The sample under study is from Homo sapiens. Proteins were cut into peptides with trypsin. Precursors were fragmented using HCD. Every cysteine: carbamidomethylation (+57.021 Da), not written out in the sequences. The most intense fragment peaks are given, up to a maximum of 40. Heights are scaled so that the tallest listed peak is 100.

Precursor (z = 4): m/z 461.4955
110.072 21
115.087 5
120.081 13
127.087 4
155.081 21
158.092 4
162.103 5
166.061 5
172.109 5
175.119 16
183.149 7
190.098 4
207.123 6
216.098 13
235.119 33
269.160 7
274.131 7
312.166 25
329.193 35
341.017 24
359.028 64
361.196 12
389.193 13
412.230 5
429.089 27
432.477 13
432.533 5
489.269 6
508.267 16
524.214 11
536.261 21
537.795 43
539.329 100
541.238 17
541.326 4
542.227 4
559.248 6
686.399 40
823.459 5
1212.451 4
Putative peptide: GASQASGPLPGPHFPLPGR
Match confidence: very strong
Formula: C83H127N25O23
Mass error: -0.4 ppm
Explained intensity: 66%
Cleavages seen: 9 of 18
Source protein: Thyroid receptor-interacting protein 6 (TRIP6, Q15654)
Position in protein: 187-205
Observed mass: 1841.953 Da
Residues whose order the peaks leave open: G1-S3, Q4-G7, P8-L9, G11-P12, P15-L16, P17-G18
Ion assignments:
539.33: y5
537.80: y10 2+
686.40: y6
329.19: y3
235.12: internal-PH
312.17: y3-NH3
155.08: internal-GP
110.07: Imm-H
536.26: internal-PGPHF
541.24: b7-H2O
175.12: y1
120.08: Imm-F
216.10: b3
389.19: internal-PGPH
559.25: b7
207.12: internal-PH-CO
489.27: y9 2+
412.23: y7 2+
823.46: y7
158.09: y1-NH3
127.09: internal-GP-CO